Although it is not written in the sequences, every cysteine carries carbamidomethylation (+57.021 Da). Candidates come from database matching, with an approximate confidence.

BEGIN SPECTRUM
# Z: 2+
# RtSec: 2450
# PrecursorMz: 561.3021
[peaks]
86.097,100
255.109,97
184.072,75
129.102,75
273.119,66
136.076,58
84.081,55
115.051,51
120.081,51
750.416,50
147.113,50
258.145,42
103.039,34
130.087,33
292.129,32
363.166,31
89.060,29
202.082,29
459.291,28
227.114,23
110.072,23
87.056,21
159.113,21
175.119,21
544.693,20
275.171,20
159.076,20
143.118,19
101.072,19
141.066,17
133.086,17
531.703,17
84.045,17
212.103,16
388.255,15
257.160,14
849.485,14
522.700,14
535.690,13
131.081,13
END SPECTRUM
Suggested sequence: [Carbamyl]-ASAVYQALQK
Match confidence: very high, 99%
Alternatives: none found
PTMs: carbamylation on the N-terminus
Chemical formula: C49H80N14O16
Calculated monoisotopic mass: 1120.5877 Da
Cleavages seen: 8 of 9
Identified fragments:
* 147.113 = y1 +K
* 275.171 = y2 +Q
* 388.255 = y3 +L
* 459.291 = y4 +A
* 750.416 = y6 +YQ
* 849.485 = y7 +V
* 115.051 = b1 +[Carbamyl]-A
* 202.082 = b2 +S
* 273.119 = b3 +A
* 129.102 = y1-18
* 130.087 = y1-17
* 257.160 = y2-18
* 258.145 = y2-17
* 184.072 = b2-18
* 255.109 = b3-18
* 87.056 = a1
* 131.081 = internal SA-28
* 141.066 = internal SA-18
* 159.076 = internal SA
* 292.129 = internal YQ
* 363.166 = internal YQA
* 84.045 = imm Q-17
* 84.081 = imm K-17
* 86.097 = imm L/I
* 101.072 = imm Q
* 136.076 = imm Y

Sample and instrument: The sample originates from Homo sapiens. The sample: material: lung tissue; clinical group: lung squamous cell carcinoma tumor; method: label-free LC-MS/MS, Q Exactive, basic reversed-phase fractionation; fraction: bRPLC fraction 07. The protease here was trypsin. Fragmentation | HCD.